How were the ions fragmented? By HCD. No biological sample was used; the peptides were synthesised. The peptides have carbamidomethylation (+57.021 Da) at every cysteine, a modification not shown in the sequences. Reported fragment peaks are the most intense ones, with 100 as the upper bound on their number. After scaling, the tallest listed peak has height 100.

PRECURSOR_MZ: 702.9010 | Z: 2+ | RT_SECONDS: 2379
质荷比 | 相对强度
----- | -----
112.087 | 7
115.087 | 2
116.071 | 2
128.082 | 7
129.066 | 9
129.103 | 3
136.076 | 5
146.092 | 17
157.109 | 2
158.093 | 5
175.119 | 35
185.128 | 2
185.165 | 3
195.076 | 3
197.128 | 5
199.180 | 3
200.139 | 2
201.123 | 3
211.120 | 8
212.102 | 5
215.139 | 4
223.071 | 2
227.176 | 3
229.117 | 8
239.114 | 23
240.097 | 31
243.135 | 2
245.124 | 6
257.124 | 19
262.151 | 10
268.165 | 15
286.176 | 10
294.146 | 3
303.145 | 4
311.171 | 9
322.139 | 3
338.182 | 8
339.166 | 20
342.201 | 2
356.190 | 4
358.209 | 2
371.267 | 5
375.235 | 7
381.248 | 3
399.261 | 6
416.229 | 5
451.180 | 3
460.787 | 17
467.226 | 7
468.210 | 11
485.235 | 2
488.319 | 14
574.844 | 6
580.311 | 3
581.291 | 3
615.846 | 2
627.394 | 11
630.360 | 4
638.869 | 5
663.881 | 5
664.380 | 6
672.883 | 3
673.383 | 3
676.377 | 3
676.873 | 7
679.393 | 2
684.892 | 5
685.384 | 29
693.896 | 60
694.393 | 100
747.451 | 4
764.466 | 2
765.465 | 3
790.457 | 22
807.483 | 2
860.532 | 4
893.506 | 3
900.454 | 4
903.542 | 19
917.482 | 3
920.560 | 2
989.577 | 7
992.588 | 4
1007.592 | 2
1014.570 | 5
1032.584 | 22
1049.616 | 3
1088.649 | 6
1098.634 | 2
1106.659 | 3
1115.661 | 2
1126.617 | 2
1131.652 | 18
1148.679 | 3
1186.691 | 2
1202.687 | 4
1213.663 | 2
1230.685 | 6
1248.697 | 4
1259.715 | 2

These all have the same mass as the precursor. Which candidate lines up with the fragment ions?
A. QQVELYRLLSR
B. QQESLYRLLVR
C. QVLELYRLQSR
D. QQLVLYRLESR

QQVELYRLLSR (A). b and y ion matches: 17 for A, 7 for B, 5 for C and 8 for D.

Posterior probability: 99%
Assigned peaks: 112.087 [R-NH3 immonium], 136.076 [Y immonium], 157.109 [y1-H2O], 158.093 [y1-NH3], 175.119 [y1], 199.180 [internal LL-CO], 201.123 [internal LS], 215.139 [internal EL-CO], 227.176 [internal LL], 229.117 [internal VE], 239.114 [b2-H2O], 240.097 [b2-NH3], 243.135 [internal EL], 245.124 [y2-NH3], 257.124 [b2], 262.151 [y2], 338.182 [b3-H2O], 339.166 [b3-NH3], 342.201 [internal VEL], 356.190 [b3], 358.209 [y3-NH3], 375.235 [y3], 460.787 [y7++], 467.226 [b4-H2O], 468.210 [b4-NH3], 485.235 [b4], 488.319 [y4], 574.844 [y9++], 580.311 [b5-H2O], 581.291 [b5-NH3], 615.846 [b10++], 627.394 [y5-NH3], 630.360 [y10-NH3++], 638.869 [y10++], 693.896 [precursor-H2O++], 694.393 [precursor-NH3++], 790.457 [y6-NH3], 807.483 [y6], 900.454 [b7-NH3], 903.542 [y7-NH3], 917.482 [b7], 920.560 [y7], 1032.584 [y8-NH3], 1049.616 [y8], 1126.617 [b9-NH3], 1131.652 [y9-NH3], 1148.679 [y9], 1202.687 [a10], 1213.663 [b10-NH3], 1230.685 [b10], 1259.715 [y10-NH3]